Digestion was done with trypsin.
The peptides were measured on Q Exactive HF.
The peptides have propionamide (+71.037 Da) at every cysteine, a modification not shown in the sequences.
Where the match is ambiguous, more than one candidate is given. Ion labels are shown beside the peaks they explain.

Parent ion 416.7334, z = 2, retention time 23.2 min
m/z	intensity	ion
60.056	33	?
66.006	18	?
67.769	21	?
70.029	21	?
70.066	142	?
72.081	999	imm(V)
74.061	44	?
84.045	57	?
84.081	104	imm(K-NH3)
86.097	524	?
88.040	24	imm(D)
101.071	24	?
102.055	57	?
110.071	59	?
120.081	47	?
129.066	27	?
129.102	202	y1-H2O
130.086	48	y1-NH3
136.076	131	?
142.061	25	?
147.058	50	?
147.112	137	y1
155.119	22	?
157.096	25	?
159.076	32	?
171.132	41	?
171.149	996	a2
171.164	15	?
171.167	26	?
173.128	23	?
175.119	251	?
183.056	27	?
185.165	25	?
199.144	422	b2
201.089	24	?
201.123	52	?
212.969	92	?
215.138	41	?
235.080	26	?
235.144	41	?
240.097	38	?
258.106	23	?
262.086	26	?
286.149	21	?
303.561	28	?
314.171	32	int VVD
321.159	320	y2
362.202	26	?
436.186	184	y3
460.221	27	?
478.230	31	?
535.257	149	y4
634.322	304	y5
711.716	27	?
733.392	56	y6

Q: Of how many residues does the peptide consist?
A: Number of residues: 7.

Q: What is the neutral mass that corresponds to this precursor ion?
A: 831.452 Da, the result of (m/z minus 1.00728) times 2.

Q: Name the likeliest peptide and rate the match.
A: VVVVDCK
ID confidence: secure, 99%

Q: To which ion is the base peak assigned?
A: m/z 72.081 is due to imm(V), that is, the immonium ion of valine.

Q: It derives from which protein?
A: Mitochondrial import inner membrane translocase subunit TIM50 (TIMM50, Q3SZB3), residues 246 to 252.

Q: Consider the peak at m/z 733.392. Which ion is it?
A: The signal at m/z 733.392 corresponds to y6, namely the last 6 residues (VVVDCK), charge 1+.